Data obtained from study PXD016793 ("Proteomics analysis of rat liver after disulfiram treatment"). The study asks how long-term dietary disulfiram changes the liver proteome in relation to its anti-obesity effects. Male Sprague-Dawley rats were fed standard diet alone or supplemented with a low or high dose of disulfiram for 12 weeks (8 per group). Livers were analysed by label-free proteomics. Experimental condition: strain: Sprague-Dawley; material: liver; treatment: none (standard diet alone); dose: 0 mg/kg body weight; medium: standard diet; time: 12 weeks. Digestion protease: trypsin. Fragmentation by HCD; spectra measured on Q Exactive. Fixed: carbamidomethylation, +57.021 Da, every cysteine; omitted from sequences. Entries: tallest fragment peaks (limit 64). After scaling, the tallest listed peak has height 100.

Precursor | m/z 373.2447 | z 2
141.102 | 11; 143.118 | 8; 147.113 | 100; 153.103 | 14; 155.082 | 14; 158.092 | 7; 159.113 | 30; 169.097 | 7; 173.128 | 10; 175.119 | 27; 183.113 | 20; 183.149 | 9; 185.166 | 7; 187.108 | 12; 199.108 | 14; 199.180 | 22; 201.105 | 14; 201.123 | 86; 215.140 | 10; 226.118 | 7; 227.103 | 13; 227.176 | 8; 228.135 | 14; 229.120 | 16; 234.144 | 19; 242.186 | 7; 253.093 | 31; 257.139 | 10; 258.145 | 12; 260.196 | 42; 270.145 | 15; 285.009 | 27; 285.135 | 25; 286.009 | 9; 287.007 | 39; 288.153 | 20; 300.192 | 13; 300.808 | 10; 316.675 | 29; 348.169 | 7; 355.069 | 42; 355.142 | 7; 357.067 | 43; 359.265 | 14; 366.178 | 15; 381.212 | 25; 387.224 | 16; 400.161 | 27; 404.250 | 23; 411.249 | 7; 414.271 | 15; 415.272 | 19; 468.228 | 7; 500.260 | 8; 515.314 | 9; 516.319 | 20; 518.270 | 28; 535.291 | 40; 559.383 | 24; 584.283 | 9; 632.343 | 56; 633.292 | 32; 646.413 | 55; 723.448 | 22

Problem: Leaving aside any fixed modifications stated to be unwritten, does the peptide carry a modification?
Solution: No modification to report.

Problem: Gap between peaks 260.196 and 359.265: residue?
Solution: The gap is 99.069, which matches valine (V), residue mass 99.068.

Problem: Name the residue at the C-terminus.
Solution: Lysine, K.

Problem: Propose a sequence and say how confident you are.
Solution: VSSIVLK
Probability: 0.90

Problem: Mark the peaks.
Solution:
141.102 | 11 [?]; 143.118 | 8 [?]; 147.113 | 100 [y1]; 153.103 | 14 [?]; 155.082 | 14 [?]; 158.092 | 7 [?]; 159.113 | 30 [a2]; 169.097 | 7 [b2-H2O]; 173.128 | 10 [?]; 175.119 | 27 [?]; 183.113 | 20 [?]; 183.149 | 9 [?]; 185.166 | 7 [?]; 187.108 | 12 [b2]; 199.108 | 14 [?]; 199.180 | 22 [?]; 201.105 | 14 [?]; 201.123 | 86 [?]; 215.140 | 10 [?]; 226.118 | 7 [?]; 227.103 | 13 [?]; 227.176 | 8 [?]; 228.135 | 14 [?]; 229.120 | 16 [?]; 234.144 | 19 [?]; 242.186 | 7 [y2-H2O]; 253.093 | 31 [?]; 257.139 | 10 [?]; 258.145 | 12 [?]; 260.196 | 42 [y2]; 270.145 | 15 [internal SSI-H2O]; 285.009 | 27 [?]; 285.135 | 25 [?]; 286.009 | 9 [?]; 287.007 | 39 [?]; 288.153 | 20 [internal SSI]; 300.192 | 13 [internal SIV]; 300.808 | 10 [?]; 316.675 | 29 [?]; 348.169 | 7 [?]; 355.069 | 42 [?]; 355.142 | 7 [?]; 357.067 | 43 [?]; 359.265 | 14 [y3]; 366.178 | 15 [?]; 381.212 | 25 [?]; 387.224 | 16 [b4]; 400.161 | 27 [?]; 404.250 | 23 [?]; 411.249 | 7 [?]; 414.271 | 15 [?]; 415.272 | 19 [?]; 468.228 | 7 [?]; 500.260 | 8 [?]; 515.314 | 9 [?]; 516.319 | 20 [?]; 518.270 | 28 [?]; 535.291 | 40 [?]; 559.383 | 24 [y5]; 584.283 | 9 [?]; 632.343 | 56 [?]; 633.292 | 32 [?]; 646.413 | 55 [y6]; 723.448 | 22 [?]

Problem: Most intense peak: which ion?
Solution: m/z 147.113 is assigned as y1, that is, the last residue (K), charge 1+.

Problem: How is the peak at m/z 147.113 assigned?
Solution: The ion y1 gives the peak at m/z 147.113; it corresponds to the last residue (K), charge 1+.